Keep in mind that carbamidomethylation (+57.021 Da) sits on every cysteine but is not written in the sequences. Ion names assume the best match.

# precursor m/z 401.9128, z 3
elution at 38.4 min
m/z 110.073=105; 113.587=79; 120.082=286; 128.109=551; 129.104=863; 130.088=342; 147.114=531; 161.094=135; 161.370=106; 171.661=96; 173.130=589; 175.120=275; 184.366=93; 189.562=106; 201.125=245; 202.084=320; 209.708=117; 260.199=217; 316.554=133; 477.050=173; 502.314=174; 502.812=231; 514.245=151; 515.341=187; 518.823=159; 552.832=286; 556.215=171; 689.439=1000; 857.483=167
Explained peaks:
y1 147.114
y2 260.199
y6 689.439
y9^2+ 502.314
y10^2+ 552.832
b2 201.125
y1-H2O 129.104
y1-NH3 130.088
a2 173.130
int SN 202.084
Peptide: VTSNLGKMILK
Conf.: very high
Alternatives: none
Formula: C53H98N14O15S
Monoisotopic mass: 1202.7057 Da
From protein: Dematin (DMTN, Q08495)
Residues: 244-254
Species: Homo sapiens
Order not fixed by the main ion series: S3-L5, G6-I9

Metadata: The sample comes from Homo sapiens. For digestion, trypsin was used. Ions fragmented via HCD.